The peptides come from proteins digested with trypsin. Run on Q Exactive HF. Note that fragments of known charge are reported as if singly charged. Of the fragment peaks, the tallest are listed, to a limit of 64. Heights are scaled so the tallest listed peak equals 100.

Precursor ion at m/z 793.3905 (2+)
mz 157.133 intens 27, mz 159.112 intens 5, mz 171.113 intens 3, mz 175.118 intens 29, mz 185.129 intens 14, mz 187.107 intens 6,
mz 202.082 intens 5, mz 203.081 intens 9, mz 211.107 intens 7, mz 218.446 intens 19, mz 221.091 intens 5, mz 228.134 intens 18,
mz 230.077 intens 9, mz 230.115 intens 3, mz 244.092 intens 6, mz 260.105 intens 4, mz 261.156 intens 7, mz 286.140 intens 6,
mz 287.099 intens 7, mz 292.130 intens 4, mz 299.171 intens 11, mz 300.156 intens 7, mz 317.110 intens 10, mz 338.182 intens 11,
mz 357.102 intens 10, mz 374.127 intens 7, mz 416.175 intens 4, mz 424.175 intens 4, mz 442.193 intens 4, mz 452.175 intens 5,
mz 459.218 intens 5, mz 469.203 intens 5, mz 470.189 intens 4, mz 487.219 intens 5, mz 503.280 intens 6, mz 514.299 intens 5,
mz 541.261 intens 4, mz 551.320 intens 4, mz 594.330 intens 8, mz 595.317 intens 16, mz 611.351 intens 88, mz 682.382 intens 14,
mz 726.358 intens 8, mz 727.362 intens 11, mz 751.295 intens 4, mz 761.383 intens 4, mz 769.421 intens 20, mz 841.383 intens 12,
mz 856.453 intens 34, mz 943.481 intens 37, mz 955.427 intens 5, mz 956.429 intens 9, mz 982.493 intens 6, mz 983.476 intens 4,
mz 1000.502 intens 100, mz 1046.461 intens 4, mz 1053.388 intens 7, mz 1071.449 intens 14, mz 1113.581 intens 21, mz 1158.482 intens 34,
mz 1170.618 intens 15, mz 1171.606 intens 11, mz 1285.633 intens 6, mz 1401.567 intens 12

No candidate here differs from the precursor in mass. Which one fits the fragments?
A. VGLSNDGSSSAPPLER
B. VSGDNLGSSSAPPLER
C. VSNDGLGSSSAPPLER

Pick C, VSNDGLGSSSAPPLER.

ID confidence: firm
Assigned peaks:
- a2+, 159.112
- internal GL, 171.113
- y1+, 175.118
- b2+, 187.107
- internal SN, 202.082
- internal GLG, 228.134
- internal ND, 230.077
- internal DGL, 286.140
- internal NDG, 287.099
- internal SND, 317.110
- internal SNDG, 374.127
- b4+, 416.175
- y4+, 514.299
- y5-NH3+, 594.330
- y5+, 611.351
- y6+, 682.382
- y7+, 769.421
- y8+, 856.453
- y9+, 943.481
- y10-H2O+, 982.493
- y10-NH3+, 983.476
- y10+, 1000.502
- y11+, 1113.581
- y12+, 1170.618
- y13+, 1285.633